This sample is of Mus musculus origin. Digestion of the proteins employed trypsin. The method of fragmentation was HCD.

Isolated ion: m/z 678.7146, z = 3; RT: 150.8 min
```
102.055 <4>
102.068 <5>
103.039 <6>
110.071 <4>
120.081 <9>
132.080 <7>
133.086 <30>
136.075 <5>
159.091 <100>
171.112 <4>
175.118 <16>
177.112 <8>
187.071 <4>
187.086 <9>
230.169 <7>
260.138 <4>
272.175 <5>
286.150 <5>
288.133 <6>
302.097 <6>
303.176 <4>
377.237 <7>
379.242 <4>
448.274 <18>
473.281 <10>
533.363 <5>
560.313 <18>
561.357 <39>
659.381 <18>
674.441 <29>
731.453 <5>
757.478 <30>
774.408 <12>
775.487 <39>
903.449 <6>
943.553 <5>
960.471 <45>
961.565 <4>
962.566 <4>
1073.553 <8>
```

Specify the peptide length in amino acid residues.
The peptide is 16 residues long.

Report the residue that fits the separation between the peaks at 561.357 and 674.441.
Observed difference: 113.084. Matching residue: leucine or isoleucine (L/I). Residue mass: 113.084.

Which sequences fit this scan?
[TMT6plex]-FALITWIGEDVSGLQR, probability 90%

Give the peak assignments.
ion	m/z
imm(W)	159.091
y9	960.471
b5	775.487
b3	561.357
b5-H2O	757.478
b4	674.441
b2	448.274
y5	560.313
y6	659.381
y1	175.118
y7	774.408
y4	473.281
imm(F)	120.081
y10	1073.553
cleaved tag	230.169
b1	377.237
y8	903.449
internal GED	302.097
internal TW	288.133
y2-NH3	286.150
a3	533.363
b6-H2O	943.553
internal TW-CO	260.138
b6 13C	962.566
internal GE	187.071
internal IG	171.112
y2	303.176
imm(E)	102.055
b6	961.565

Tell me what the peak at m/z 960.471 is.
Ion: y9. m/z: 960.471. Corresponds to the last 9 residues (GEDVSGLQR), charge 1+.

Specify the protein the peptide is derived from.
Coactosin-like protein (Cotl1, Q9CQI6), residues 76 to 91.

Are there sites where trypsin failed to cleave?
Count: 0.

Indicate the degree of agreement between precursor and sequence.
The error is +3.5 ppm, given a calculated m/z of 678.7122.